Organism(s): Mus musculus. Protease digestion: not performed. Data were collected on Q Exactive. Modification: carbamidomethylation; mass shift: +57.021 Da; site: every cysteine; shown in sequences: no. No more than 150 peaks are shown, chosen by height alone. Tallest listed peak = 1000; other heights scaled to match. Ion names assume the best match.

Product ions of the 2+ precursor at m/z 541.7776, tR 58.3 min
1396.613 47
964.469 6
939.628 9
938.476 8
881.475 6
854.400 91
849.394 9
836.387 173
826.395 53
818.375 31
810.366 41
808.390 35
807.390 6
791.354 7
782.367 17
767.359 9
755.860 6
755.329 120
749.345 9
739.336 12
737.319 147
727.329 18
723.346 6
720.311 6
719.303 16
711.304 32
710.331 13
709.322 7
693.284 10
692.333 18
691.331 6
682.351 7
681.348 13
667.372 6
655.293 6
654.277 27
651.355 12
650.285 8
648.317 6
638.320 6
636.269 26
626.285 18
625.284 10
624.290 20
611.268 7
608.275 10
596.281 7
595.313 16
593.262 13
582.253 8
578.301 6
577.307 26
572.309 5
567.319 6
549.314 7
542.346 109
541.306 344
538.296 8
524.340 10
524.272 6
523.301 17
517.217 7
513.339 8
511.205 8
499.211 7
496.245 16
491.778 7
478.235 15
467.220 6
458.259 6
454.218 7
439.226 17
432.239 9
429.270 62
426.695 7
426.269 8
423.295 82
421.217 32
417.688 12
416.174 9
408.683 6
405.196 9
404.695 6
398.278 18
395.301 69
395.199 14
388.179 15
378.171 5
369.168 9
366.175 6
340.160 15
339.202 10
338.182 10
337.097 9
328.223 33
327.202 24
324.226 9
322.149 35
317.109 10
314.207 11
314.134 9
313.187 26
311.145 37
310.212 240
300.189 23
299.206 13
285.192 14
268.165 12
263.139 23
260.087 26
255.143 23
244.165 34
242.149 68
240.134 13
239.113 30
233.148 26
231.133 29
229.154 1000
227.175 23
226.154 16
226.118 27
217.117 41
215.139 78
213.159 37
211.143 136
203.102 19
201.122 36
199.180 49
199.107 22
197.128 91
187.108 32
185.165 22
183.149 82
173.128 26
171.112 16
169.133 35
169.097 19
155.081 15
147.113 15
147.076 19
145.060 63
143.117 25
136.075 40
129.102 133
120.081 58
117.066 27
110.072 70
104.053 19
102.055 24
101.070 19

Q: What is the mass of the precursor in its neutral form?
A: M = (m/z − 1.00728) × 2 = 1081.541 Da.

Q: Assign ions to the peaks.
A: 229.154: y2 +PI | 328.223: y3 +V | 429.270: y4 +T | 667.372: y6 +TH | 145.060: b2 +SG | 260.087: b3 +D | 317.109: b4 +G | 416.174: b5 +V | 654.277: b7 +TH | 755.329: b8 +T | 378.171: b8++ | 854.400: b9 +V | 211.143: y2-H2O | 310.212: y3-H2O | 499.211: b6-H2O | 636.269: b7-H2O | 737.319: b8-H2O | 836.387: b9-H2O | 467.220: b10-H2O++ | 117.066: a2 | 388.179: a5 | 626.285: a7 | 169.133: internal VP-CO | 173.128: internal VT-CO | 197.128: internal VP | 201.122: internal VT | 239.113: internal TH | 322.149: internal THT-H2O | 338.182: internal VTH | 340.160: internal THT | 439.226: internal VTHT | 110.072: immonium H

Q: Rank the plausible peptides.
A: SGDGVTHTVPI (confident)

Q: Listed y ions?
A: y2, y3, y4 and y6.

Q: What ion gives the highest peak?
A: m/z 229.154 is due to y2, that is, the last 2 residues (PI), charge 1+.

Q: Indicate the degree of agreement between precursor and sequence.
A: Calculation gives m/z 541.7775, hence an error of +0.2 ppm.